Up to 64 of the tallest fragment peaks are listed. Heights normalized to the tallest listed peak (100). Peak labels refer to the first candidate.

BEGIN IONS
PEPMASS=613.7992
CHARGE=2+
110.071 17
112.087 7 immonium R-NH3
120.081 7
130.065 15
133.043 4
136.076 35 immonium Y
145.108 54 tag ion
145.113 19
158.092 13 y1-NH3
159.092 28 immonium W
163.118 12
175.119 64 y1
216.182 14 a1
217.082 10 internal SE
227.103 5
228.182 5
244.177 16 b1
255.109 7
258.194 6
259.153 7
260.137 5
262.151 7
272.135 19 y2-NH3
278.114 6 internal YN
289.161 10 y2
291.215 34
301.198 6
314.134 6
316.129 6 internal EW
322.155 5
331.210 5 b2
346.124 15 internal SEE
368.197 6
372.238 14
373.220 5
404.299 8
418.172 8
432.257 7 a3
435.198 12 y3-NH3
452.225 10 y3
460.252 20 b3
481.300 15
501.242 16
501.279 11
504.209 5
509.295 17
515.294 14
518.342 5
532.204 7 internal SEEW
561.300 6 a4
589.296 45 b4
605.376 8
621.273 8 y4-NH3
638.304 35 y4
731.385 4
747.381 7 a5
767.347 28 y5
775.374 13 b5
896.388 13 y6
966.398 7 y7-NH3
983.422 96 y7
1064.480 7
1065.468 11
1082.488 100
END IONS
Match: (itraq4)-VSEEWYNR, confident, 99%
Error: -0.9 ppm | Cleavages seen: 7 of 7 | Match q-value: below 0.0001 | From protein: Collagen alpha-1(XIV) chain (Col14a1, Q80X19) | Residues: 838-845 | Observed mass: 1225.584 Da | Order taken from the database: none

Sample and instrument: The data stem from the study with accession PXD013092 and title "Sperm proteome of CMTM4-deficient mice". The sample originates from Mus musculus. Experimental condition: material: sperm; itraq mix: Cmtm4 knockout and wild type. Protease for the digest: trypsin. Note that the instrument was Q Exactive.